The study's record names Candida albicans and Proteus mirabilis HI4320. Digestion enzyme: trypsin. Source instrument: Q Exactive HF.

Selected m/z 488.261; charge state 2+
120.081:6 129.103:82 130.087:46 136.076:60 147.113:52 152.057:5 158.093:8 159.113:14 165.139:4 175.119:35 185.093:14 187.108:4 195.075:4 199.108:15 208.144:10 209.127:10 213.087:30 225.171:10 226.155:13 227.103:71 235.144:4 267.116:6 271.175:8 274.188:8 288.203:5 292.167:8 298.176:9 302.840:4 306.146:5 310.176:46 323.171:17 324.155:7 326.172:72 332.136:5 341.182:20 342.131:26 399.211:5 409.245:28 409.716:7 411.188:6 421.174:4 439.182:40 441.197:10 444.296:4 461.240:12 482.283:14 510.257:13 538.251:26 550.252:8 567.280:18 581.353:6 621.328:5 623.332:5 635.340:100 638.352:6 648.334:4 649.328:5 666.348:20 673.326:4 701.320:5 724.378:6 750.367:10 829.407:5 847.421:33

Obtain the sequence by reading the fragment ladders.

Neutral mass 974.507 Da (precursor m/z 488.261, 2+).

y ions: C-terminus first, starting mass water plus a proton (19.018):
y1 147.113: +128.095 = K
y2 310.176: +163.063 = Y
y3 409.245: +99.069 = V
y5 635.340: +226.095 = a gap, perhaps E + P
y6 750.367: +115.027 = D
y7 847.421: +97.054 = P
Between the last y ion and the whole peptide (MH+): 128.09 = K

b series read N-terminus first; origin at a proton (1.007):
b2 226.155: +225.148 = a gap, perhaps K + P
b3 341.182: +115.027 = D
b5 567.280: +226.098 = a gap, perhaps E + P
b6 666.348: +99.068 = V
b7 829.407: +163.059 = Y
MH+ less water exceeds the last b ion by 128.10, corresponding to K

What the steps support is KPD{226.098}VYK; they leave the rest open.

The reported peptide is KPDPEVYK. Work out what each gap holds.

- PE: calculated 226.095, observed 226.098
The whole peptide comes to 974.507 Da, against 974.507 measured.

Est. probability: 99%
Assignments: 129.103 [y1-H2O+] | 130.087 [y1-NH3+] | 136.076 [Imm-Y] | 147.113 [y1+] | 185.093 [internal-PD-CO] | 199.108 [internal-PE-CO] | 208.144 [b2-H2O+] | 209.127 [b2-NH3+] | 213.087 [internal-PD] | 226.155 [b2+] | 227.103 [internal-PE] | 292.167 [y2-H2O+] | 310.176 [y2+] | 323.171 [b3-H2O+] | 324.155 [b3-NH3+] | 326.172 [internal-PEV] | 341.182 [b3+] | 342.131 [internal-DPE] | 409.245 [y3+] | 439.182 [internal-PDPE] | 441.197 [internal-DPEV] | 538.251 [internal-PDPEV] | 550.252 [b5-NH3+] | 567.280 [b5+] | 635.340 [y5+] | 638.352 [a6+] | 648.334 [b6-H2O+] | 666.348 [b6+] | 701.320 [internal-PDPEVY] | 750.367 [y6+] | 829.407 [b7+] | 847.421 [y7+]